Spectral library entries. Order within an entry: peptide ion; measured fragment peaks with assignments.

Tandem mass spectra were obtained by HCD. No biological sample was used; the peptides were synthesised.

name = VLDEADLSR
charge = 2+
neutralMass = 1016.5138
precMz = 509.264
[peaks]
110.071,2
129.102,2
157.133,2
173.128,2
175.118,4 [y1]
185.165,51 [a2]
186.123,2
200.140,2
211.108,3
213.160,29 [b2]
228.134,28
229.118,3 [int. LD]
232.141,3
245.078,3 [int. DE]
262.152,3 [y2]
268.443,1
282.181,2
288.203,3
303.024,4
305.022,2
327.202,9
328.187,6 [b3]
331.021,2
345.223,3
353.217,4
375.232,6 [y3]
395.139,2
408.194,2
416.701,8
417.195,6
445.246,2
450.724,2 [y8-H2O²⁺]
457.229,2 [b4]
458.307,2
459.733,5 [y8²⁺]
490.262,9 [y4]
490.712,2
499.717,4
499.795,2
500.284,5
561.299,14 [y5]
563.314,2
587.358,2
620.336,24
648.349,2
672.218,2
686.420,6
690.342,17 [y6]
691.371,30
763.333,2
771.673,2
776.402,2
787.358,3 [y7-H2O]
790.440,17
805.369,100 [y7]
832.398,2
833.388,4
840.757,2
842.446,2
888.492,4
904.476,3
918.453,19 [y8]
932.550,2
995.840,1
Estimated confidence: secure, 99%

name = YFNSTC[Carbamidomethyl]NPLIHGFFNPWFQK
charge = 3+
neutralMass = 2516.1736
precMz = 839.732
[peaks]
110.071,10 [imm H]
120.081,55 [imm F]
129.102,12 [y1-H2O]
136.076,100 [imm Y]
147.112,15 [y1]
166.610,7
171.074,8
178.078,8
178.197,8
189.832,8
202.083,4 [int. NS]
211.144,10 [int. PL]
227.101,8
228.973,7
243.117,13
256.144,12
257.160,7 [y2-H2O]
258.145,9 [y2-NH3]
262.088,7 [int. TC[Carbamidomethyl]]
262.118,13 [int. FN]
264.905,5
275.172,10 [y2]
283.144,95 [a2]
283.413,6
311.139,24 [b2]
316.576,8
422.242,22 [y3]
425.185,7 [b3]
443.046,8
483.579,7
510.075,7
654.323,14 [y10²⁺]
695.192,8
705.372,31 [y5]
777.554,8
814.709,8
815.929,18 [y13²⁺]
873.454,8
894.742,8
953.971,8
956.317,7
966.480,10 [y7]
1004.003,12
1014.149,8
1018.211,8
1047.023,9 [y17²⁺]
1047.503,12
1104.036,13 [y18²⁺]
1104.526,21
1110.532,7
1119.003,8
1170.573,14 [y9]
1202.944,8
1307.628,32 [y10]
1311.254,7
1351.307,9
1386.613,7 [b12-H2O]
1419.938,7
1421.694,11
1480.650,8
1534.928,8
1543.654,9
1592.074,8
1902.767,7
Estimated confidence: secure, 99%

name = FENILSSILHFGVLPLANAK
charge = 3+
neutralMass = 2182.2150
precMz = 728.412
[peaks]
110.071,33 [imm H]
120.081,100 [imm F]
129.102,13 [y1-H2O]
130.086,12 [y1-NH3]
131.081,6
136.075,13
147.113,24 [y1]
159.076,6
173.129,6
179.086,25
183.113,7
186.090,9
199.182,7
200.139,30 [y2-H2O]
201.124,10 [y2-NH3]
211.144,7 [int. LP]
218.149,14 [y2]
228.133,11 [int. NI]
230.766,6
243.116,55
244.092,12 [int. EN]
249.123,52 [a2]
251.150,10 [int. LH]
257.140,6 [int. HF-CO]
270.146,12
277.119,44 [b2]
285.133,7 [int. HF]
312.140,10
332.194,17 [y3]
357.177,7 [int. ENI]
372.172,9
391.161,41 [b3]
396.222,8 [int. PLAN]
403.231,18 [y4]
413.430,6
436.150,6
441.224,6 [int. HFGV]
467.262,7 [int. PLANA]
476.251,11 [a4]
486.241,6 [b4-H2O]
504.247,7 [b4]
538.297,6
554.307,11
562.301,9
573.278,6
583.841,12 [y11²⁺]
596.347,7 [y6-NH3]
613.364,48 [y6]
651.383,7
667.387,8
685.364,6
726.445,12 [y7]
784.457,6
840.481,8 [y16²⁺]
841.460,6
882.538,20 [y9]
918.437,7
954.544,16
1029.614,26 [y10]
1067.616,7
1166.663,15 [y11]
1170.617,6
1232.578,8
1279.724,6
Estimated confidence: secure, 99%

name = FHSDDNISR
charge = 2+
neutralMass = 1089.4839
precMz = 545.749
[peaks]
110.071,48 [imm H]
112.087,2 [imm R-NH3]
120.081,9 [imm F]
129.102,2
158.092,4 [y1-NH3]
166.061,24
173.054,2
175.119,17 [y1]
212.118,17
224.118,2
225.097,8 [int. HS]
227.709,2
230.077,2 [int. DN]
240.111,2
245.124,4 [y2-NH3]
257.139,26 [a2]
262.149,5 [y2]
267.124,2 [b2-H2O]
268.108,31
285.134,78 [b2]
293.503,2
317.110,2
345.210,2
354.155,3 [b3-H2O]
359.187,2
372.166,4 [b3]
375.234,5 [y3]
414.122,2
432.135,4 [int. SDDN]
437.134,2
454.697,4
459.720,3
463.210,29 [y8-H2O²⁺]
467.222,7
472.212,26 [y8²⁺]
489.278,25 [y4]
490.272,7
499.214,2
500.210,2
517.225,3
519.226,3
528.229,7
536.746,5 [parent-H2O²⁺]
537.241,4 [parent-NH3²⁺]
580.310,13
587.278,2 [y5-NH3]
604.305,20 [y5]
605.300,7
701.323,2 [y6-H2O]
702.310,2 [y6-NH3]
717.368,5
719.333,18 [y6]
720.324,5
776.347,2
783.423,2
788.348,8 [y7-H2O]
789.340,6 [y7-NH3]
804.397,3
806.363,100 [y7]
816.347,7
817.335,2
829.381,2
943.414,2 [y8]
965.892,2
Estimated confidence: secure, 99%

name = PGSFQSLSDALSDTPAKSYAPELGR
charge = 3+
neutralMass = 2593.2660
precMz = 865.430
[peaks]
120.081,11 [imm F]
127.087,6 [a2]
129.102,29
155.082,24 [b2]
169.097,7 [int. PA]
175.119,8 [y1]
200.139,5 [int. AK]
203.066,5 [int. SD]
207.113,8
224.103,10 [b3-H2O]
232.140,6 [y2]
242.113,42 [b3]
274.105,9 [int. SDA]
276.135,10 [int. FQ]
297.192,21 [int. PAK]
343.175,9
345.224,21 [y3]
361.187,25 [a4]
371.170,13 [b4-H2O]
387.186,9 [int. LSDA]
389.181,14 [b4]
406.208,16
456.208,8
474.213,7
510.777,15 [y9²⁺]
517.240,26 [b5]
571.320,58 [y5]
586.257,10 [b6-H2O]
594.823,31 [y11²⁺]
604.272,9 [b6]
618.325,11 [int. PAKSYA]
642.358,33 [y6]
645.347,31 [y12²⁺]
689.363,5 [a7]
699.345,8 [b7-H2O]
717.355,10 [b7]
746.376,12 [y14²⁺]
802.916,6 [y15²⁺]
803.413,7 [y15²⁺+i]
805.420,40 [y7]
838.435,15 [y16²⁺]
859.430,10 [parent-H2O³⁺]
860.084,8
892.452,100 [y8]
895.947,12 [y17²⁺]
919.416,18 [b9]
939.467,32 [y18²⁺]
972.442,8 [b10-H2O]
990.453,15 [b10]
996.008,17 [y19²⁺]
1020.548,27 [y9]
1030.515,7 [y20-H2O²⁺]
1039.524,34 [y20²⁺]
1091.584,17 [y10]
1094.560,5
1095.047,12 [y21-NH3²⁺]
1103.546,16 [b11]
1177.591,7
1188.636,73 [y11]
1249.114,7 [y24²⁺]
1289.686,18 [y12]
1305.597,9 [b13]
1404.709,10 [y13]
1491.744,19 [y14]
Estimated confidence: secure, 99%

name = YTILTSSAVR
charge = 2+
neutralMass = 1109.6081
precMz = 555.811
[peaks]
129.102,2
136.076,45 [imm Y]
147.113,3
175.119,10 [y1]
183.149,13
187.144,9 [int. TI-CO]
192.102,22
199.180,11 [int. IL-CO]
202.086,3
211.143,2
215.139,8 [int. TI]
227.175,6 [int. IL]
230.080,3
237.123,42 [a2]
241.165,2
246.182,2
247.107,33 [b2-H2O]
249.160,17
254.161,2
257.161,2 [y2-NH3]
265.118,38 [b2]
277.155,6
282.684,5
296.682,16
310.212,2 [int. TIL-H2O]
315.171,2
328.226,4 [int. TIL]
332.195,3
345.209,12
358.207,4 [y7-H2O²⁺]
360.192,38 [b3-H2O]
378.202,8 [b3]
387.752,4
414.751,7 [y8-H2O²⁺]
431.703,5
432.257,17 [y4]
461.238,3
463.293,3 [a4]
464.296,3
491.287,2 [b4]
519.289,43 [y5]
546.808,3 [parent-H2O²⁺]
547.294,2 [parent-NH3²⁺]
564.361,2
576.315,2
592.356,32
602.326,4 [y6-H2O]
603.310,2 [y6-NH3]
620.336,99 [y6]
715.412,6 [y7-H2O]
716.288,2
719.347,4
721.323,4
733.420,100 [y7]
774.496,3
798.399,14
802.492,2
828.492,5 [y8-H2O]
834.390,15
846.504,74 [y8]
862.398,17
929.544,2 [y9-H2O]
947.556,15 [y9]
957.540,3
Estimated confidence: secure, 99%